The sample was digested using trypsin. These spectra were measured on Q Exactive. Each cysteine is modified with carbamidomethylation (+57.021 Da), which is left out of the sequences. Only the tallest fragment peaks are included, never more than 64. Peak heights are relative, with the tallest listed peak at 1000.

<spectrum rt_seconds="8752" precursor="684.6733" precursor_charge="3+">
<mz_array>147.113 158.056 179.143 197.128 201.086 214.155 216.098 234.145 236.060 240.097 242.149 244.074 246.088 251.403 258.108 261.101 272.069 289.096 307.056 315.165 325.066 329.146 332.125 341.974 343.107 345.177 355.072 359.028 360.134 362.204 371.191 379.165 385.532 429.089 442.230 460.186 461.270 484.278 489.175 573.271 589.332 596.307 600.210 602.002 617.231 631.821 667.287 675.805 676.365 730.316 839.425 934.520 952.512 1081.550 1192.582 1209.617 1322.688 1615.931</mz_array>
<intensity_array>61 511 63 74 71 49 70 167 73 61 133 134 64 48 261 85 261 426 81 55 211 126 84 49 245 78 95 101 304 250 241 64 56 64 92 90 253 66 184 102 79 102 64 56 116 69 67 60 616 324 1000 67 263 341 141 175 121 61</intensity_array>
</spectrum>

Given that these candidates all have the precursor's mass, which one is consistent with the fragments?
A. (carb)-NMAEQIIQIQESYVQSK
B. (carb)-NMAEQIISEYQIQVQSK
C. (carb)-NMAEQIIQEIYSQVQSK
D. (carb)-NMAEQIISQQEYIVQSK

Answer: C
The b and y ions that match come to 13 for A, 13 for B, 17 for C and 12 for D.

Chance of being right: 85%
Fragment assignments: 147.113 is y1, 158.056 is b1, 201.086 is internal AE, 214.155 is internal QI-CO, 216.098 is internal SQ, 234.145 is y2, 240.097 is internal EQ-H2O, 242.149 is internal QI, 258.108 is internal EQ, 261.101 is a2, 272.069 is b2-NH3, 289.096 is b2, 315.165 is internal SQV, 329.146 is internal AEQ, 332.125 is internal MAE, 343.107 is b3-NH3, 345.177 is y3-NH3, 360.134 is b3, 362.204 is y3, 371.191 is internal EQI, 442.230 is internal AEQI, 460.186 is internal MAEQ, 461.270 is y4, 484.278 is internal EQII, 489.175 is b4, 589.332 is y5, 596.307 is y10-H2O^2+, 600.210 is b5-NH3, 617.231 is b5, 676.365 is y6, 730.316 is b6, 839.425 is y7, 952.512 is y8, 1081.550 is y9, 1192.582 is y10-NH3, 1209.617 is y10, 1322.688 is y11